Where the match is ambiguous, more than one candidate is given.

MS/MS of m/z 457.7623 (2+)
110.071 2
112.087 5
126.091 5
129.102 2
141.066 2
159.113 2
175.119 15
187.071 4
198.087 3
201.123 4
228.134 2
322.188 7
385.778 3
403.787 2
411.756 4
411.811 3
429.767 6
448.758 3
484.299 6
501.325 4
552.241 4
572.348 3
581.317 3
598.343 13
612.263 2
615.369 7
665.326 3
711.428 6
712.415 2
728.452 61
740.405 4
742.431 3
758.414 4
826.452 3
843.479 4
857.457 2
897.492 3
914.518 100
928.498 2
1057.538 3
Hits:
1. ADINGLRR [98%]
Modifications: none; Chemical formula: C37H67N15O12; Bond coverage: 5 of 7; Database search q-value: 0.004; Cleavage: one end was not made by the enzyme; Residues the ladder does not order: G5-R7
Assigned peaks: 175.12 (y1 +R), 501.33 (y4 +GLR), 615.37 (y5 +N), 728.45 (y6 +I), 843.48 (y7 +D), 187.07 (b2 +AD), 740.41 (b7), 484.30 (y4-NH3), 598.34 (y5-NH3), 711.43 (y6-NH3), 826.45 (y7-NH3), 712.42 (a7), 448.76 (precursor-H2O++), 914.52 (precursor), 228.13 (internal-IN), 112.09 (imm. R-NH3)

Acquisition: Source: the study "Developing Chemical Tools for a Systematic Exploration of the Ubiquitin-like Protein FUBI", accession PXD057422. The sample under study is from Homo sapiens. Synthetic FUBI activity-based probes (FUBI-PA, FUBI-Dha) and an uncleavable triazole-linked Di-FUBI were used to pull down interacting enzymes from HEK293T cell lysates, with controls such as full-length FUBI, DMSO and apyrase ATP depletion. Recorded for this sample: strain: HEK293T; material: cell lysate pulldown; extract: neutravidin affinity pulldown. Proteolysis: trypsin. Analysis was carried out on Orbitrap Exploris 480. Fragments with a clear isotope pattern were recalculated as singly charged ions.